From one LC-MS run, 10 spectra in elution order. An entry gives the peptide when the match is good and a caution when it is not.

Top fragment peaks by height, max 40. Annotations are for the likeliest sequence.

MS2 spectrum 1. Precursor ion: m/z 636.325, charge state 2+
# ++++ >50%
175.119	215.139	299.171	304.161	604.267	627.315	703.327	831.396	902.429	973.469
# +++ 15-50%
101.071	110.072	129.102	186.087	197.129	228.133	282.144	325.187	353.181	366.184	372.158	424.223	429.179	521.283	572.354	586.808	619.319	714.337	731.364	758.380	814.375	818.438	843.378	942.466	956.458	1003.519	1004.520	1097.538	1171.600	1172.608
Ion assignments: y1 175.12 | y2 304.16 | y5 604.27 | y7 831.40 | y8 902.43 | y9 973.47 | b2 186.09 | b3 299.17 | y7-NH3 814.38 | b3-NH3 282.14 | b4-NH3 353.18 | b5-NH3 424.22 | a1 101.07 | precursor-H2O(2+) 627.32 | int(QV) 228.13
First choice: QGLAAQVNADER (confidence 0.90)
Matched intensity: 55% | Order taken from the database: Q1-G2, Q6-V7, N8-D10

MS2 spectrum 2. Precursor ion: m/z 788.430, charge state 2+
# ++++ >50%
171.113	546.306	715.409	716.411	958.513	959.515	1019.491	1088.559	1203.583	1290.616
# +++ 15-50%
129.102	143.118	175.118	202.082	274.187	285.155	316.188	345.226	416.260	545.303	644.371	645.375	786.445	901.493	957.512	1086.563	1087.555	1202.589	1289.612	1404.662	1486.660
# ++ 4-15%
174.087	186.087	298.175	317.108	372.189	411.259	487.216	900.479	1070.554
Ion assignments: y1 175.12 | y2 274.19 | y10 1019.49 | b3 316.19 | b3-H2O 298.18 | b4-H2O 411.26
First choice: TLTLKPSGMSQGTVR (confidence 0.90)
Matched intensity: 11% | Order taken from the database: T1-T3, L4-K5, P6-T13
Likely also present: VANSDEGNAAVEAAVR (2+, m/z 786.88): b2 171.11 | b3 285.16 | y3 345.23 | b4 372.19 | y4 416.26 | b5 487.22 | y5 545.30 | y6 644.37 | y7 715.41 | y8 786.45 | y10 957.51

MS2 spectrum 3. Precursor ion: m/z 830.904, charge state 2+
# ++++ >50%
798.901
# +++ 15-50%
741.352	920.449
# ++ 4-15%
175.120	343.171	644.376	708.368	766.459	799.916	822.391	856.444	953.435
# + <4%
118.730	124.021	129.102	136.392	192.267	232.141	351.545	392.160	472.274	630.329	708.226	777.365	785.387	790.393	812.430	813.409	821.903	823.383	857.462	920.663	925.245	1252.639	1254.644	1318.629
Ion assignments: y1 175.12 | y6 708.37 | y7 823.38 | y8 920.45 | y12 1318.63 | b3 343.17 | b7 741.35 | b9 953.44 | y3-NH3 392.16 | y6-CH4SO 644.38 | precursor-CH4SO(2+) 798.90 | precursor-H2O(2+) 821.90 | precursor-NH3(2+) 822.39
First choice: RGEPVSDPDSIVSM[Oxidation]R (confidence 0.90)
Matched intensity: 74% | Order taken from the database: R1-E3, P4-D7, S10-M14

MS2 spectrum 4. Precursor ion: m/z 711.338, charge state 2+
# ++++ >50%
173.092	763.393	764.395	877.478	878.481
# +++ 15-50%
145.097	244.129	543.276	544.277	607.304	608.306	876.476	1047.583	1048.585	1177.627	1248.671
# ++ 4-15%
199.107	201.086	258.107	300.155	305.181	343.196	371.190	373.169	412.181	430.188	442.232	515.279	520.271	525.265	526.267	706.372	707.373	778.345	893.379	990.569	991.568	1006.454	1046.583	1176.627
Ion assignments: y7 778.35 | y8 893.38 | y9 1006.45 | y5-NH3 544.28
First choice: GSTAVLDGC[Carbamidomethyl]IEGSR (confidence 0.60) or DWNEAVNAFLDK (confidence 0.10) or something unlisted (confidence 0.30)
Likely also present: TAAEGLIGVSSQGTK (2+, m/z 709.88): b2 173.09 | b3 244.13 | y3 305.18 | b4 373.17 | y5 520.27 | b6 543.28 | y6 607.30 | y7 706.37 | y8 763.39 | y9 876.48 | y11 1046.58

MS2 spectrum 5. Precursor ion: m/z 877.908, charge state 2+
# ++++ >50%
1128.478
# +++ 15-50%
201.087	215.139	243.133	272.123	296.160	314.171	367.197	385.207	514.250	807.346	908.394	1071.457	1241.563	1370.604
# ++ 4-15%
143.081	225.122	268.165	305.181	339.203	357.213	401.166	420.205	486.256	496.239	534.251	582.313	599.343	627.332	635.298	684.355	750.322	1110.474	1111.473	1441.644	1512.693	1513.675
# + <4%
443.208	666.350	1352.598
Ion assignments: y3 305.18 | y4 420.21 | y5 534.25 | y6 635.30 | y7 750.32 | y8 807.35 | y9 908.39 | y10 1071.46 | y11 1128.48 | y12 1241.56 | y13 1370.60 | y14 1441.64 | b2 243.13 | b3 314.17 | b4 385.21 | b5 514.25 | b6 627.33 | b7 684.36 | y11-H2O 1110.47 | y13-H2O 1352.60 | b2-H2O 225.12 | b3-H2O 296.16 | b4-H2O 367.20 | b5-H2O 496.24 | b7-H2O 666.35 | a2 215.14 | a4 357.21 | a5 486.26 | a6 599.34 | int(AA) 143.08 | int(AE) 201.09 | int(AAE) 272.12 | y11-H2O 13C 1111.47
First choice: ELAAELGYTGDTNDSAK (confidence 0.99)
Matched intensity: 94% | Order taken from the database: E1-L2, S15-K17

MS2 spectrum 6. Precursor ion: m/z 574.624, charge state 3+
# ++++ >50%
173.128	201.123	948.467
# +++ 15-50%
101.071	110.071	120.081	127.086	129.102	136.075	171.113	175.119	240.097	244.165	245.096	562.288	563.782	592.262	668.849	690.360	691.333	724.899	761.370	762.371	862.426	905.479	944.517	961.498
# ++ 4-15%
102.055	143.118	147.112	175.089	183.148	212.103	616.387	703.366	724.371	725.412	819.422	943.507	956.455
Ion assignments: y1 175.12 | y4 592.26 | y5 691.33 | y6 762.37 | y8 956.46 | y10(2+) 563.78 | y12(2+) 668.85 | y13-H2O(2+) 724.37 | b2-NH3 240.10 | a1 101.07 | imm. E 102.06 | imm. H 110.07
First choice: QQEPLGLGHAVWC[Carbamidomethyl]AR (confidence 0.99)
Matched intensity: 26% | Order taken from the database: Q1-E3, P4-L5, G6-L7, G8-H9, W12-A14

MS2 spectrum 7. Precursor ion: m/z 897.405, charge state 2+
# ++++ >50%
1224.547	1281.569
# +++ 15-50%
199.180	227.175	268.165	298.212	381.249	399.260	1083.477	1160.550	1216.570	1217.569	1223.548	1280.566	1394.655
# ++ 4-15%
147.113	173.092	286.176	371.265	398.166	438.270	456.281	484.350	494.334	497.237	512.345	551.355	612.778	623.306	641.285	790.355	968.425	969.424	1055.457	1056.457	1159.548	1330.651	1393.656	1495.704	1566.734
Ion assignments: y1 147.11 | y9 1083.48 | y14(2+) 790.36
First choice: DVPDANVSWTDSNM[Oxidation]VK (confidence 0.60) or something unlisted (confidence 0.40)
Likely also present: ILATLGPASSEESM[Oxidation]IEK (2+, m/z 896.46): b2 227.18 | b3 298.21 | b4 399.26 | b5 512.35 | y5 623.31 | y8 968.43 | y9 1055.46 | y11 1223.55 | y12 1280.57 | y13 1393.66

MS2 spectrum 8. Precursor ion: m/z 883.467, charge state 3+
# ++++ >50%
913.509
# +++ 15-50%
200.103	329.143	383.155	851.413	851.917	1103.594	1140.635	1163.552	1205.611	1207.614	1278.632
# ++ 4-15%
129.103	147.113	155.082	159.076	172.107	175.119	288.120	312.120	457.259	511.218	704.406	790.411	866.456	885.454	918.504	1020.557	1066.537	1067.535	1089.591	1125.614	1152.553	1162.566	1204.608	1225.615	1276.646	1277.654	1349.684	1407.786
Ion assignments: y1 147.11 | y11 913.51 | y11(2+) 457.26 | y14 1140.64 | y17 1407.79 | y17(2+) 704.41 | y26(2+) 1089.59 | b2 200.10 | b3 329.14 | y1-H2O 129.10 | b3-NH3 312.12 | b4-NH3 383.16 | b6-NH3 511.22 | b29-NH3(2+) 1207.61 | a2 172.11 | int(PG) 155.08
First choice: QAEAAGLGKPGGGM[Oxidation]PGLGGLPGGLSGLGGAK (confidence 0.60) or something unlisted (confidence 0.40)

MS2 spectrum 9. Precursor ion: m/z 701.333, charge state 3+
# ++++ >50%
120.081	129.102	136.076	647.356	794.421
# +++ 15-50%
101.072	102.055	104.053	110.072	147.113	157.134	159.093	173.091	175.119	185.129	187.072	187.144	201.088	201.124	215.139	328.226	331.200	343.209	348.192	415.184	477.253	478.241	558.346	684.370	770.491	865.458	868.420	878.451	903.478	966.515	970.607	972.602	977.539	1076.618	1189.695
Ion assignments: y1 147.11 | y4 477.25 | y6 647.36 | y7 794.42 | y8 865.46 | y9 966.52 | b2 187.07 | b4 415.18 | y1-H2O 129.10 | int(TA) 173.09 | int(AE) 201.09 | imm. E 102.06 | imm. F 120.08 | imm. Y 136.08
First choice: ADIDYGTAEAETAFGIC[Carbamidomethyl]GIK (confidence 0.90)
Matched intensity: 55% | Order taken from the database: A1-D2, I3-D4, Y5-E11, G15-I16, C17-I19

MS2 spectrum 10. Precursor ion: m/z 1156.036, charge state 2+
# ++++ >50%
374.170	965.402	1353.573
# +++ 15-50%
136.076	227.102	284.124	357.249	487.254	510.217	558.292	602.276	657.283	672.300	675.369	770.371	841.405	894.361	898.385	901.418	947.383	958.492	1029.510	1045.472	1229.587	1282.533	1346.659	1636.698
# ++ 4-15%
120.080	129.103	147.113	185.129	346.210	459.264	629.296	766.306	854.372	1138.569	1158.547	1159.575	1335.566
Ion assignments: y6 675.37 | y9 958.49 | y10 1029.51 | y13 1346.66 | b8 894.36 | b9 965.40 | b12 1282.53 | b13 1353.57 | b16 1636.70 | b9-H2O 947.38 | b13-H2O 1335.57 | int(IA) 185.13 | int(PE) 227.10 | int(PAD) 284.12 | int(PEF) 374.17 | int(PEFI) 487.25 | int(PADPE) 510.22 | int(PEFIA) 558.29 | int(PADPEF) 657.28 | imm. F 120.08 | imm. Y 136.08
First choice: AQGPTM[Oxidation]EYAPGYAPADPEFIAV (confidence 0.60) or something unlisted (confidence 0.40)

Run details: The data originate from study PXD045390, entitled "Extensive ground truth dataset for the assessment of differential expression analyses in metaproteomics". Peptides were produced with trypsin as the protease. Recorded with HCD fragmentation (instrument: Orbitrap Exploris 480).